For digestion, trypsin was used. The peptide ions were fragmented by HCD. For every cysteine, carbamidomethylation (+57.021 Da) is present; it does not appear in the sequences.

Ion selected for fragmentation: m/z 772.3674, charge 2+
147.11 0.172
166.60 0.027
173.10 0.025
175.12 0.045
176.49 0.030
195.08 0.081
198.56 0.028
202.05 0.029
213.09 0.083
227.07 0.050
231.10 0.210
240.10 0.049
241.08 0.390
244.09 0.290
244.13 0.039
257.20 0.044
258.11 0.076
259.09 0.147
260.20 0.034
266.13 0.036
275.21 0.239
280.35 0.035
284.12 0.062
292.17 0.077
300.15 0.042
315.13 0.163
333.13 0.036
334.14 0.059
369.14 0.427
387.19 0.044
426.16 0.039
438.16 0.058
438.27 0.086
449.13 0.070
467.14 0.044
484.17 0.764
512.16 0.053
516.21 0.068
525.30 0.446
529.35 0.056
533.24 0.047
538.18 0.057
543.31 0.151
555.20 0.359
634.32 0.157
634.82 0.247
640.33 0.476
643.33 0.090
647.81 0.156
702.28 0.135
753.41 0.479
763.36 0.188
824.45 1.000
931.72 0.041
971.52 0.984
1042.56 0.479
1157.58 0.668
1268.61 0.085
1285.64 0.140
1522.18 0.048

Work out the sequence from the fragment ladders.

The precursor appears at m/z 772.3674 with charge 2+; its neutral mass is 1542.720 Da.

Series: y; read from: C-terminus; start: water plus a proton (19.018):
y1 147.11: +128.09 = K
y2 275.21: +128.10 = K
y3 438.27: +163.06 = Y
y4 525.30: +87.03 = S
y5 640.33: +115.03 = D
y6 753.41: +113.08 = L/I
y7 824.45: +71.04 = A
y8 971.52: +147.07 = F
y9 1042.56: +71.04 = A
y10 1157.58: +115.02 = D
y11 1285.64: +128.06 = Q
From the last y ion to the whole peptide (MH+): 258.09 = tentatively E + E

From these steps alone: <gap 258.09>QDAFALDSYKK. L stands for leucine or isoleucine, which have the same mass.

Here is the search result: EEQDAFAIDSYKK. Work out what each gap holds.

- EE: calculated 258.085, observed 258.09
Whole peptide: calculated 1542.720 Da, measured 1542.720.

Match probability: 99%
Explained peaks:
824.45  y7
971.52  y8
484.17  b4-H2O
1157.58  y10
753.41  y6
1042.56  y9
640.33  y5
525.30  y4
369.14  b3-H2O
241.08  b2-H2O
555.20  b5-H2O
244.09  internal QD
634.82  y11-NH3^2
275.21  y2
231.10  a2
763.36  parent-H2O^2
147.11  y1
315.13  internal QDA
634.32  y11-H2O^2
259.09  b2
1285.64  y11
702.28  b6-H2O
643.33  y11^2
438.27  y3
1268.61  y11-NH3
292.17  internal YK
258.11  internal EQ
334.14  internal DAF
240.10  internal EQ-H2O
257.20  y2-H2O
300.15  internal AID